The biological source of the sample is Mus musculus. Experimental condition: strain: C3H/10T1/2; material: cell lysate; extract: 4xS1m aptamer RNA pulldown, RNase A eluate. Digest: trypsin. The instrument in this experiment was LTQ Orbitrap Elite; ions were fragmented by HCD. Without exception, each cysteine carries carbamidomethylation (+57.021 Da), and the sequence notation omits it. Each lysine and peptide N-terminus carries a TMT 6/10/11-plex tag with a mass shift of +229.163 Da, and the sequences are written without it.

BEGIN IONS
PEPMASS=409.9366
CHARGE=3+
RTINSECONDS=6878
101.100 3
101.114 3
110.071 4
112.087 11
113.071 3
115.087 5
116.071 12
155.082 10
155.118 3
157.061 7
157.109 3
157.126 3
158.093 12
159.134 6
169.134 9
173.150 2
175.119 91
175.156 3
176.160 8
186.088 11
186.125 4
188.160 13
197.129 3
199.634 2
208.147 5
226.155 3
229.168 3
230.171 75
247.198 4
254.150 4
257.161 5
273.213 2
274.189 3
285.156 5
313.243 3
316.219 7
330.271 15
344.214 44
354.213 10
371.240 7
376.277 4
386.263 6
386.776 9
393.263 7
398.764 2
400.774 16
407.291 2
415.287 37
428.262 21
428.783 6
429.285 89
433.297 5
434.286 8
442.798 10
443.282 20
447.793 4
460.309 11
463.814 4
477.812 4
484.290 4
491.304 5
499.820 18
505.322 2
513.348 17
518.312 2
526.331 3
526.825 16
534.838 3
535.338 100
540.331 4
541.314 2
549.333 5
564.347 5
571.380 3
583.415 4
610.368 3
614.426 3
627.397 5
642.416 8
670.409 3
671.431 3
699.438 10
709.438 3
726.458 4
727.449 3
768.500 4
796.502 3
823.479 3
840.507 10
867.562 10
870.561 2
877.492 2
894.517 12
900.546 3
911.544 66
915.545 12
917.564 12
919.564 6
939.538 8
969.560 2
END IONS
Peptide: NVKGPVR
Confidence: 99%
Modified residues: only the fixed ones | Precursor mass error: +1.2 ppm | Explained intensity: 46% | From protein: Small ribosomal subunit protein eS28 (Rps28, P62858) | Location: 45-51 | Protein's organism: Mus musculus | Observed mass: 1226.788 Da
Matched peaks: 112.09 = imm. R-NH3, 157.11 = y1-H2O, 158.09 = y1-NH3, 175.12 = y1, 186.13 = y3²⁺, 230.17 = intact tag, 254.15 = int GPV, 257.16 = y2-NH3, 274.19 = y2, 316.22 = a1, 344.21 = b1, 354.21 = y3-NH3, 371.24 = y3, 393.26 = y5²⁺, 400.77 = b3²⁺, 415.29 = a2, 428.26 = y4, 429.29 = b4²⁺, 434.29 = y6-NH3²⁺, 442.80 = y6²⁺, 443.28 = b2, 477.81 = b5²⁺, 768.50 = y5-NH3, 867.56 = y6-NH3